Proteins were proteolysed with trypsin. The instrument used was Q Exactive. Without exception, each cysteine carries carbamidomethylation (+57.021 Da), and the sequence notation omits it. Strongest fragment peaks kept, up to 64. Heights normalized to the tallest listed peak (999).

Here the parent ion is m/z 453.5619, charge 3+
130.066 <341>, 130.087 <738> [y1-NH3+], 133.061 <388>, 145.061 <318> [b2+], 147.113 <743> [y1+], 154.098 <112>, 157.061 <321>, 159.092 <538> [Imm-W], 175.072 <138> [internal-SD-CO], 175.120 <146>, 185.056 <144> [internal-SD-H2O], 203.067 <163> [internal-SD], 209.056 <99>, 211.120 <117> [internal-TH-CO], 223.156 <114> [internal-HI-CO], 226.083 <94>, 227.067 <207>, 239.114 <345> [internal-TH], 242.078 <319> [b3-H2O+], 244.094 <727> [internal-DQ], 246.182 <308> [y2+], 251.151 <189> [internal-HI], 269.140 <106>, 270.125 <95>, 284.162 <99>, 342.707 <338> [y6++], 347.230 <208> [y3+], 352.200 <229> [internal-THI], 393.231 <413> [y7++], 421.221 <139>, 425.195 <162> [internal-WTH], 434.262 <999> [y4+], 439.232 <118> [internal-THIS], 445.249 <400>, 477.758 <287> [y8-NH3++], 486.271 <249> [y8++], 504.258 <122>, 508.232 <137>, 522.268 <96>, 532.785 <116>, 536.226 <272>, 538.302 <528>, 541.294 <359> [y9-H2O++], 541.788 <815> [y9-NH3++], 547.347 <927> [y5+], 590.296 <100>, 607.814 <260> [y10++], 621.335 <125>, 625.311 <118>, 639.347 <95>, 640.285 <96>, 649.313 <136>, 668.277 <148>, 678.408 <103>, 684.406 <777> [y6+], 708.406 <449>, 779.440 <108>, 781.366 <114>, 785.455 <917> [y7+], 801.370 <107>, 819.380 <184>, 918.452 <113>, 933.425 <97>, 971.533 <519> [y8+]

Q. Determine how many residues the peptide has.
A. Number of residues: 12.

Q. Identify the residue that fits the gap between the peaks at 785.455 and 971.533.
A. Taking the difference yields 186.078, in agreement with tryptophan (W), residue mass 186.079.

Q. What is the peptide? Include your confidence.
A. {"GSDQWTHISTVK": "99%"}

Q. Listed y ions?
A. y1, y2, y3, y4, y5, y6, y7, y8 and y10.

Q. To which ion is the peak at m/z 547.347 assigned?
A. The peak at m/z 547.347 is the ion y5+, which here means the last 5 residues (ISTVK), charge 1+.

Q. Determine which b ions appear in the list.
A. b2.